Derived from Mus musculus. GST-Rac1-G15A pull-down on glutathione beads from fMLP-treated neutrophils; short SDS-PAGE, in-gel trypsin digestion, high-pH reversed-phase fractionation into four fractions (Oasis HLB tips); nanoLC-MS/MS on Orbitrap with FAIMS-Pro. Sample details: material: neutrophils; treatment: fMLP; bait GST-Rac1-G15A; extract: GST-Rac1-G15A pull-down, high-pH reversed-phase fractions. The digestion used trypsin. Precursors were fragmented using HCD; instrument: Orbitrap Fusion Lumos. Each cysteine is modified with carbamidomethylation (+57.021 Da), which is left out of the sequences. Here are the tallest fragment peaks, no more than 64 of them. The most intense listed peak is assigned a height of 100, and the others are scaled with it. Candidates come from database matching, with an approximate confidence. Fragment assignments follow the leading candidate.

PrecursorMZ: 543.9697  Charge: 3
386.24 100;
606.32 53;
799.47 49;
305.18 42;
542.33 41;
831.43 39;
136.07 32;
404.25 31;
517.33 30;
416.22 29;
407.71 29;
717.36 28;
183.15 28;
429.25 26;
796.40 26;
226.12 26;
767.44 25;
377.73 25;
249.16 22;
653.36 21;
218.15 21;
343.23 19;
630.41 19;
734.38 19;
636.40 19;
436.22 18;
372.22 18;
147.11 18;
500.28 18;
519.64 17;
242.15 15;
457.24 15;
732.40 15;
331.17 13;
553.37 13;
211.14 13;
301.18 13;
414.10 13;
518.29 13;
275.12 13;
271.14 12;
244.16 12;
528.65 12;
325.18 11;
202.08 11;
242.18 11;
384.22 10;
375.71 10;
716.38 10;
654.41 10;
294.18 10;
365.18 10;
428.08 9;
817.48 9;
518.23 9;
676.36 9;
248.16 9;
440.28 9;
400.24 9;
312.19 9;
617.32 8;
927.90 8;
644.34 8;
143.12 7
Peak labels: 147.11 = y1 +K, 218.15 = y2 +A, 365.18 = y3 +M(ox), 436.22 = y4 +A, 606.32 = y6 +GL, 734.38 = y7 +Q, 831.43 = y8 +P, 416.22 = y8++, 644.34 = y12++, 242.18 = b2 +KL, 343.23 = b3 +T, 440.28 = b4 +P, 553.37 = b5 +I, 636.40 = b6 +T(-h2o), 799.47 = b7 +Y, 400.24 = b7++, 301.18 = y3-CH4SO, 372.22 = y4-CH4SO, 542.33 = y6-CH4SO, 717.36 = y7-NH3, 767.44 = y8-CH4SO, 384.22 = y8-CH4SO++, 407.71 = y8-NH3++, 242.15 = internal GLA, 294.18 = internal PIT(-h2o), 312.19 = internal LTP, 457.24 = internal PIT(-h2o)Y, 136.07 = Y immonium
Match: KLTPIT(-h2o)YPQGLAM(ox)AK [70%]